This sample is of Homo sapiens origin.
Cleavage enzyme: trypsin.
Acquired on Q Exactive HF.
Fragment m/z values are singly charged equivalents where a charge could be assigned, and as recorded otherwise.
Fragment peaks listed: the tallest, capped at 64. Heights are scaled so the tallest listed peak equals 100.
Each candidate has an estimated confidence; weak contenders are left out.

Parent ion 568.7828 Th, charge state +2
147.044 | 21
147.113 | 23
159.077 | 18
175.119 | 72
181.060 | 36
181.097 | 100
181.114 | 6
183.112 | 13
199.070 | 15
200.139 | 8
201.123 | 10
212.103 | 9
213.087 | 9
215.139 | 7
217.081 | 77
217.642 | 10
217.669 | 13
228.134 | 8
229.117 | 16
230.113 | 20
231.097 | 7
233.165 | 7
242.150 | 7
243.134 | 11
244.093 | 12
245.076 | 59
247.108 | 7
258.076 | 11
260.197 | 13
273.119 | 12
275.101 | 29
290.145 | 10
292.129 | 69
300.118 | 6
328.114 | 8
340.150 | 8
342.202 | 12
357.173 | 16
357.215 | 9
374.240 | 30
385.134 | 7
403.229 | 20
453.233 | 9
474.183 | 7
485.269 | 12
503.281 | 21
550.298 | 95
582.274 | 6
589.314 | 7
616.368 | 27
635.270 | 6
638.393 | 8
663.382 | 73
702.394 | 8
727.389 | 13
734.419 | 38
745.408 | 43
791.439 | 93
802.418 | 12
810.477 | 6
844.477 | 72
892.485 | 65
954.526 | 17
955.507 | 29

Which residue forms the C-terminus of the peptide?
Arginine, R.

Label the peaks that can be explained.
159.077 [internal TG]; 175.119 [y1]; 201.123 [internal ID-28]; 212.103 [internal TGA-18]; 213.087 [internal ET-18]; 217.081 [a2]; 229.117 [internal ID]; 230.113 [internal TGA]; 231.097 [internal ET]; 242.150 [internal GAI]; 245.076 [b2]; 273.119 [y2-17]; 290.145 [y2]; 328.114 [b3-18]; 374.240 [internal IFI]; 385.134 [b4-18]; 403.229 [y3]; 474.183 [b5]; 550.298 [y4]; 663.382 [y5]; 734.419 [y6]; 791.439 [y7]; 892.485 [y8]

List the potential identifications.
DETGAIFIDR
Estimated confidence: 99%

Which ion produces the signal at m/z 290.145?
Peak at m/z 290.145, assigned y2: the last 2 residues (DR), charge 1+.

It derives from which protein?
BTB/POZ domain-containing protein KCTD3 (KCTD3, Q9Y597), residues 57 to 66; it is shared, with other genes numbering 1.

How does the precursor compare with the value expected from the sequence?
The calculated m/z equals 568.7828; accordingly, the error equals +0.1 ppm.

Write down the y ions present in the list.
y1, y2, y3, y4, y5, y6, y7 and y8.